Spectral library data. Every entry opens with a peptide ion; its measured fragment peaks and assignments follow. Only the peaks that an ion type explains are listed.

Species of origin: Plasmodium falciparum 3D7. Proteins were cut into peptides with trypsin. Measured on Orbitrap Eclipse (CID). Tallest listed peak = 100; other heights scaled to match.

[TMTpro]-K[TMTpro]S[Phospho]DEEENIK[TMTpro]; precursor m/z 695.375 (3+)
369.2618 9 b1^2
403.7728 17 b2-98^2
451.3204 55 y1
461.2865 100 b3-98^2
510.2752 48 b3^2
525.8074 18 b4-98^2
564.4045 21 y2
574.7969 16 b4^2
590.3295 28 b5-98^2
639.3181 17 b5^2
654.8505 25 b6-98^2
678.4479 28 y3
711.8724 34 b7-98^2
760.8615 17 b7^2
768.4145 37 b8-98^2
789.4819 6 y4-18
807.4902 19 y4
817.4032 25 b8^2
918.5182 4 y5-18
919.5039 4 y5-17
936.5316 17 y5
1047.5642 18 y6-18
1065.5756 54 y6
1180.6019 10 y7
1249.6207 5 y8-98
Estimated probability: 99%